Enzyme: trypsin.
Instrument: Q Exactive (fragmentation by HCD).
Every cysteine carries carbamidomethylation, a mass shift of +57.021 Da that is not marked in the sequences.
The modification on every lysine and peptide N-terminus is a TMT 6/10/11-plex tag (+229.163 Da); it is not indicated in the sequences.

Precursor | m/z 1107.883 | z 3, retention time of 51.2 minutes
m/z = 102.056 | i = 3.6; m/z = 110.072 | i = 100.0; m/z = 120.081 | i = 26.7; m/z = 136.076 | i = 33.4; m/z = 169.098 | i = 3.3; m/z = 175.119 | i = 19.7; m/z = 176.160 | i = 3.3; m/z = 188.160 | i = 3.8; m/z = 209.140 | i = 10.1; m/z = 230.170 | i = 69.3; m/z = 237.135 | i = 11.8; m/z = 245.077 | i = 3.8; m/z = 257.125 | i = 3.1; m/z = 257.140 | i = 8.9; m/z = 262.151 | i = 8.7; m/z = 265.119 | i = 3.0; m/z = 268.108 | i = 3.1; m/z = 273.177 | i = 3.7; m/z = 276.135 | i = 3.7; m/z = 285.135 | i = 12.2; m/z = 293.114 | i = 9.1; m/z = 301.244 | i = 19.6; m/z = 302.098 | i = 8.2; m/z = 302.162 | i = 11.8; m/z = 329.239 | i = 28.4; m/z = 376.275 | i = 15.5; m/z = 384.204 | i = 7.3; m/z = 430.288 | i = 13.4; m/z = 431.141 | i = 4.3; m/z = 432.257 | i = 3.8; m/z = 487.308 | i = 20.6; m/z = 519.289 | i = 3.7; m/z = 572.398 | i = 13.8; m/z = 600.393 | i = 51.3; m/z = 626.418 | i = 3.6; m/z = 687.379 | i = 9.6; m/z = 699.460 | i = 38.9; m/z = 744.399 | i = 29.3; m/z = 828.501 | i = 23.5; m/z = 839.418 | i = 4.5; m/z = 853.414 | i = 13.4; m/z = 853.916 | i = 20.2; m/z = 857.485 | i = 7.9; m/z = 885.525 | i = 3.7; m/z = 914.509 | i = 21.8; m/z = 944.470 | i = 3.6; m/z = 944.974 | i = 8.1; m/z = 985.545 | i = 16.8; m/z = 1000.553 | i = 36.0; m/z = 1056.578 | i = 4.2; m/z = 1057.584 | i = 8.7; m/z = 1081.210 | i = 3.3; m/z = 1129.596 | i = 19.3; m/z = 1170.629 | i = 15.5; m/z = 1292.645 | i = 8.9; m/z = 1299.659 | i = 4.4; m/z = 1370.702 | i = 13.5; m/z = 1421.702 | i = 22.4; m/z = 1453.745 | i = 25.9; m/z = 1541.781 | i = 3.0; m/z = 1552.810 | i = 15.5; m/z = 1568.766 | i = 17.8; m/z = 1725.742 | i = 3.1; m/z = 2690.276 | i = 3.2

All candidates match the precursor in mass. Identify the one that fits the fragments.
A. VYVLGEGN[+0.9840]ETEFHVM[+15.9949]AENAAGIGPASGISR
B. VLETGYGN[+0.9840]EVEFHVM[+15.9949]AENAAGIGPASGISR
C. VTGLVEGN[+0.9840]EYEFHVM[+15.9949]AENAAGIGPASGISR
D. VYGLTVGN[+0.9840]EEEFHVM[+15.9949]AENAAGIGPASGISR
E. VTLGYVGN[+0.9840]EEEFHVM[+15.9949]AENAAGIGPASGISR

C

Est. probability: 99%
Fragment annotation: y1 +R at 175.12, y2 +S at 262.15, y4 +GI at 432.26, y5 +S at 519.29, y7 +PA at 687.38, y8 +G at 744.40, y9 +I at 857.49, y10 +G at 914.51, y11 +A at 985.55, y12 +A at 1056.58, y13 +N at 1170.63, y14 +E at 1299.66, y15 +A at 1370.70, b1 +V at 329.24, b2 +T at 430.29, b3 +G at 487.31, b4 +L at 600.39, b5 +V at 699.46, b6 +E at 828.50, b7 +G at 885.53, b8 +N[+0.9840] at 1000.55, b9 +E at 1129.60, b11 +YE at 1421.70, b12 +F at 1568.77, b13²⁺ +H at 853.41, y16-CH4SO at 1453.75, y17-CH4SO at 1552.81, a1 at 301.24, a4 at 572.40, int PA at 169.10, int HV-CO at 209.14, int HV at 237.14, int N[+0.9840]E at 245.08, int NAA at 257.13, int FH-CO at 257.14, int EY-CO at 265.12, int FH at 285.14, int EY at 293.11, int EGN[+0.9840] at 302.10, int FHV at 384.20, int EGN[+0.9840]E at 431.14, E immonium at 102.06, H immonium at 110.07, F immonium at 120.08, Y immonium at 136.08, intact tag at 230.17, b13²⁺ 13C at 853.92